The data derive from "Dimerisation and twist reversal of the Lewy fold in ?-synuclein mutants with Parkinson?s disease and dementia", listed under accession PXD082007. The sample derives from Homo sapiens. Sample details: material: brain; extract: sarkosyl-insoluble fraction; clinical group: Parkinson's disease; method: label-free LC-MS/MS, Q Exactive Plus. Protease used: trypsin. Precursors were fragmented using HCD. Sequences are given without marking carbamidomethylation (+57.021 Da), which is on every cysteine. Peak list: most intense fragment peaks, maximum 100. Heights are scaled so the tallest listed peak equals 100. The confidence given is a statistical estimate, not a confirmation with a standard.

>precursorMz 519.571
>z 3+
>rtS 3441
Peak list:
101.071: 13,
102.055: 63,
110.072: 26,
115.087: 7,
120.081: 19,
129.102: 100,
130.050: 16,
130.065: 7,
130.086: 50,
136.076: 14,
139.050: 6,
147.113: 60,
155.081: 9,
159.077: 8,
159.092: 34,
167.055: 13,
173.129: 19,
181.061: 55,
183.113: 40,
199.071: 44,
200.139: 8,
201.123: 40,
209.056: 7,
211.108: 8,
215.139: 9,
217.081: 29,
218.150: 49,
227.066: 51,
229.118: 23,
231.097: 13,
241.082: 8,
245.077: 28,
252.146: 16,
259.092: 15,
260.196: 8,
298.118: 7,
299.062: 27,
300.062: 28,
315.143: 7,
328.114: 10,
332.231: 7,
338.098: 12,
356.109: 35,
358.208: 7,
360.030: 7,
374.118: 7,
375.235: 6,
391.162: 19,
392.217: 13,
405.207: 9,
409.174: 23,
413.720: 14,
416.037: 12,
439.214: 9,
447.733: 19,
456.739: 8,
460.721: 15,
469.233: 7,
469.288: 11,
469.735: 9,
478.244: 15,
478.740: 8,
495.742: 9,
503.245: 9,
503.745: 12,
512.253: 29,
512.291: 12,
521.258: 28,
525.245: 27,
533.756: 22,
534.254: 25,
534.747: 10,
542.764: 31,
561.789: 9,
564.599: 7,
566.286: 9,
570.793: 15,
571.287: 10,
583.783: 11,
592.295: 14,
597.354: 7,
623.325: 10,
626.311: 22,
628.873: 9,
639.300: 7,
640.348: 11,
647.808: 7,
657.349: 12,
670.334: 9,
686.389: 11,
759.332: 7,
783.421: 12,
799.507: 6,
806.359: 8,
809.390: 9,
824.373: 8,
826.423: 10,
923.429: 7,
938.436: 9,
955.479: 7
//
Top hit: EDEVEEWQHR[+0.9840]AK
Reliability: very likely, 90%
Alternatives: none found
Mods: citrullination on R10
Formula: C66H97N19O25
Matched intensity: 52%
Cleavages seen: 10 of 11
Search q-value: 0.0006
Protein match: Ezrin (EZR, P15311)
Position in protein: 439-450
Order not fixed by the main ion series: E1-D2
Ion assignments: Q immonium (101.071); a1 (102.055); H immonium (110.072); y1-18 (129.102); y1-17 (130.086); y1 (147.113); W immonium (159.092); y2-18 (200.139); y2-17 (201.123); internal-EV-18 (211.108); a2 (217.081); y2 (218.150); b2-18 (227.066); internal-EV (229.118); internal-EE-28 (231.097); internal-EE-18 (241.082); b2 (245.077); internal-EE (259.092); internal-WQ (315.143); b3-18 (356.109); y3-17 (358.208); b3 (374.118); y3 (375.235); y6-17^2 (405.207); y6^2 (413.720); y7-18^2 (469.233); y7-17^2 (469.735); y7^2 (478.244); y4 (512.291); y8-18^2 (533.756); y8-17^2 (534.254); y8^2 (542.764); y9-17^2 (583.783); y9^2 (592.295); y5-17 (623.325); y5 (640.348); y10-18^2 (647.808); y6-17 (809.390); y6 (826.423); y7-17 (938.436); y7 (955.479)